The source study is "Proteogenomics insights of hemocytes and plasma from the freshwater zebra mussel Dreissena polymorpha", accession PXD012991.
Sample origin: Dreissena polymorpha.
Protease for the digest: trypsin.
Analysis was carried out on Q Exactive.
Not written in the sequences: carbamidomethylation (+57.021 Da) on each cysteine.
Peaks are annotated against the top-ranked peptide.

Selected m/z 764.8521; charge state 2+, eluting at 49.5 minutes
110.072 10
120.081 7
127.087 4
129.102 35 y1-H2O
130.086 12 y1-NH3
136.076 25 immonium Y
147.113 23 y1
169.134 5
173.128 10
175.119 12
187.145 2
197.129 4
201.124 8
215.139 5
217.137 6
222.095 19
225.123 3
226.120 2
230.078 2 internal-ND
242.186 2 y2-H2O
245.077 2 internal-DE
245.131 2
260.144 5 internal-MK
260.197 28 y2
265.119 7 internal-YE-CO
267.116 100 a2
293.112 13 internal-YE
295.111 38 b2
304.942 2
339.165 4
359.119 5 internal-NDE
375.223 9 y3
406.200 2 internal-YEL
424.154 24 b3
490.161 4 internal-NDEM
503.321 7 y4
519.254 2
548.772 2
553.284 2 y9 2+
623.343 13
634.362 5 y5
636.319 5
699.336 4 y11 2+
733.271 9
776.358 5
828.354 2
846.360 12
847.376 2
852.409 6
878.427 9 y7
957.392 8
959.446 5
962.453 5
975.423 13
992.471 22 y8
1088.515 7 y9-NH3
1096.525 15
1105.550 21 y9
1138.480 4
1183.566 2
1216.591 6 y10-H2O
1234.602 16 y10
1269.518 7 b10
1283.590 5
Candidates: {"MYELNDEMKDIK": "confident, 99%"}
Chemical formula: C65H105N15O23S2; Theoretical neutral mass: 1527.6949 Da; Precursor error: -3.4 ppm; Intensity explained: 67%; Backbone bonds with an ion: 10 of 11; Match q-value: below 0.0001; Protein: succinate dehydrogenase (DPMN_021450, A0A9D4NM66); Position in protein: 132-143; Species: Dreissena polymorpha; Observed mass: 1527.690 Da; Residues whose order the peaks leave open: D6-E7